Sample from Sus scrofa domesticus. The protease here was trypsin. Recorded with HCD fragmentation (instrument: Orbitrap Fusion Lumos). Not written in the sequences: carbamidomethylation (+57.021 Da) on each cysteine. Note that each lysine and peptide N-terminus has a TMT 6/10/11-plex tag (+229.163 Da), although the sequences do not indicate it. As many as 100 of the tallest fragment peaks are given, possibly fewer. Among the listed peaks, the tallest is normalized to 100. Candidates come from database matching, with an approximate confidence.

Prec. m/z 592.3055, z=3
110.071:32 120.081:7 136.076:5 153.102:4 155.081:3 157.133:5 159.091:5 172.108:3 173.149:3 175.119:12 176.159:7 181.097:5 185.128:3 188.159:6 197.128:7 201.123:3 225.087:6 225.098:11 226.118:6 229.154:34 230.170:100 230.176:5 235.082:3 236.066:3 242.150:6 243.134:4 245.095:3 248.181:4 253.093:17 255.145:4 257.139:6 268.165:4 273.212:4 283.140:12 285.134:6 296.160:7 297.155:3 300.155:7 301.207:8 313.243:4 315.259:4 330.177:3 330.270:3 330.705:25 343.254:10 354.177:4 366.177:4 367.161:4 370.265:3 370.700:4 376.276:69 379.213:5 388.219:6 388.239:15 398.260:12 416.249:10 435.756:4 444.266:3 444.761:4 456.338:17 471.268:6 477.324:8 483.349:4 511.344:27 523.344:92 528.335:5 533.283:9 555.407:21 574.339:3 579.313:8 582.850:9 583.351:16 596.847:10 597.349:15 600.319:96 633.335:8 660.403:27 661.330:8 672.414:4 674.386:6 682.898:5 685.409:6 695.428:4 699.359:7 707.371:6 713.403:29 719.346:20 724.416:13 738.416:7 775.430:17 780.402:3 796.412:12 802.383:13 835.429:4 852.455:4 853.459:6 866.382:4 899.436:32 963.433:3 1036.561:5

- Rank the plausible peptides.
  ASPDLVPM[Oxidation]GEWTAR
P(correct): 99%

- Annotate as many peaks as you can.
  - imm. W, 159.091
- y1, 175.119
- whole tag, 230.170
- a1, 273.212
- b1, 301.207
- y3-NH3, 330.177
- b2, 388.239
- y4, 533.283
- b4, 600.319
- a5, 685.409
- b5, 713.403
- y6, 719.346
- y7-CH4SO, 802.383
- y7, 866.382
- y8-CH4SO, 899.436
- y8, 963.433

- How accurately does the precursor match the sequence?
  The computed m/z is 592.3047; the error is therefore +1.4 ppm.